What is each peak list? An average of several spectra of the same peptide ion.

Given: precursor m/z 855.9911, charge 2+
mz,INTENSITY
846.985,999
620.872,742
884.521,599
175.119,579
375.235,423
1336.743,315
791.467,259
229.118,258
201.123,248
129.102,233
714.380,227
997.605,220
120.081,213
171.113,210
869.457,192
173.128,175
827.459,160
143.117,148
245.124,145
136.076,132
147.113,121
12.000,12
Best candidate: EVLESRLPGILELSR (0.99)
Modifications: none; Calculated mass: 1709.9676 Da; Intensity explained: 84%; Bonds covered: 7 of 14; Protein match: Succinate dehydrogenase flavoprotein subunit (sdhA, P0AC41); Residues: 321-335; Species: Escherichia coli; Stretches of unproven order: L3-E4, S5-R6, P8-E12, L13-S14
Ions assigned: 175.119: y1 | 375.235: y3 | 884.521: y8 | 997.605: y9 | 620.872: y11(2+) | 791.467: y14(2+) | 229.118: b2 | 714.380: b6 | 827.459: b7 | 1336.743: b12 | 245.124: y2-NH3 | 201.123: a2 | 846.985: p-H2O(2+) | 143.117: int GI-CO | 171.113: int GI

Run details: Taxonomy: Escherichia coli. Fragmented by HCD.